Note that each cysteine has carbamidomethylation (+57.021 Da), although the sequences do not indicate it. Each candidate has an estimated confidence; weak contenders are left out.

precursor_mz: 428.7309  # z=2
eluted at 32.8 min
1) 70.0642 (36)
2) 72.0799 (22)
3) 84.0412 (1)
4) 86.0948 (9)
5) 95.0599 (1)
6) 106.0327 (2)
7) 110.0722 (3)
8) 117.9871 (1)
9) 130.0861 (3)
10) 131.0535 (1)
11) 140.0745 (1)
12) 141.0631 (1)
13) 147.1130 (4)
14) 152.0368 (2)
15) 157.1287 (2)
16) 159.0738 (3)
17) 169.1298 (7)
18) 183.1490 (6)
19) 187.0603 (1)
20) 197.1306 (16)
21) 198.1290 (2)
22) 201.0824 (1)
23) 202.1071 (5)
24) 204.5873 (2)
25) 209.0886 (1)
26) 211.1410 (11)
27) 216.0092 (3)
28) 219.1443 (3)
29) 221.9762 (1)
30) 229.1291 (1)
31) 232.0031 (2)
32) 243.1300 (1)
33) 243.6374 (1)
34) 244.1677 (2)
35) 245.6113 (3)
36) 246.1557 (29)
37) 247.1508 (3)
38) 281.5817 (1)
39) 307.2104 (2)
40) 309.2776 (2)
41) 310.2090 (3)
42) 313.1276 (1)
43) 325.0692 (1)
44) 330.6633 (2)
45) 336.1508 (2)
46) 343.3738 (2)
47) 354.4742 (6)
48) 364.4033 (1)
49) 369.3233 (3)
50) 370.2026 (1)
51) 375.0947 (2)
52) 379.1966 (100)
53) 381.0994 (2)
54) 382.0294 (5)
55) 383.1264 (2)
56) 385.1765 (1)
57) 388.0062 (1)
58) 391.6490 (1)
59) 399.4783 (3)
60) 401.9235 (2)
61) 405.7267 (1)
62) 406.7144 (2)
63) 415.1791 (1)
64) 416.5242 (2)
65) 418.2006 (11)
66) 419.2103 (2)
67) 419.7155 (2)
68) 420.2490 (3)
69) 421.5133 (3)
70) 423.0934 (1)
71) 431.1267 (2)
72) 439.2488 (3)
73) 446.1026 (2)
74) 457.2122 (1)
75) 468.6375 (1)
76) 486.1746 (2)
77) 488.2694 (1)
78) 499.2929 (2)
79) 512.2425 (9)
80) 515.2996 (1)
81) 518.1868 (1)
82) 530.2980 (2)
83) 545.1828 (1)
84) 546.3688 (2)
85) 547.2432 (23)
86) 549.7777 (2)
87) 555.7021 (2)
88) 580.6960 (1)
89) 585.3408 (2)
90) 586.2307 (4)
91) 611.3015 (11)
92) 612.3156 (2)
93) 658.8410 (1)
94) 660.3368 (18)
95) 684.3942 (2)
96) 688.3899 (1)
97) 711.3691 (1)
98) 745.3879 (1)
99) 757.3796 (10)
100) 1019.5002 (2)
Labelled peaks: 246.1557: y2 +AR; 418.2006: y4 +GD; 547.2432: y5 +E; 660.3368: y6 +I; 330.6633: y6++; 757.3796: y7 +P; 379.1966: y7++; 197.1306: b2 +VP; 310.2090: b3 +I; 439.2488: b4 +E; 611.3015: b6 +GD; 229.1291: y2-NH3; 169.1298: a2; 419.7155: precursor-H2O++; 183.1490: internal PI-CO; 211.1410: internal PI; 415.1791: internal IEGD; 70.0642: P immonium; 72.0799: V immonium; 86.0948: L/I immonium
Peptide: VPIEGDAR, strong
Modifications: none | Monoisotopic mass: 855.4450 Da | Share of listed intensity explained: 66% | Backbone bonds with an ion: 5 of 7 | Protein match: C4-dicarboxylate ABC transporter substrate-binding protein (imp, I3R8S8) | Taxon: Haloferax mediterranei | Residues whose order the peaks leave open: G5-D6, A7-R8

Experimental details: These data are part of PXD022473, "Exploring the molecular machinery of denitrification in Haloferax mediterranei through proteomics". Sample from Haloferax mediterranei ATCC 33500. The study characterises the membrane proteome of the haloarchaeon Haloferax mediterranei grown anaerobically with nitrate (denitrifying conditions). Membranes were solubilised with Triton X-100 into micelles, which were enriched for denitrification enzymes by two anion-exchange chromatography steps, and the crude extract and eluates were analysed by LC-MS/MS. The sample: strain: R-4 (ATCC 33500); material: membrane fraction (detergent micelles); genotype: wild type; treatment: anaerobic with 50 mM nitrate (denitrifying); time: 6 days anaerobic incubation; medium: 20% salt water with 0.5% yeast extract; extract: Triton X-100 solubilised membrane proteins; method: reversed-phase peptide LC, positive ESI QTOF, Auto MS/MS. The proteins underwent trypsin digestion. Fragmentation type: CID.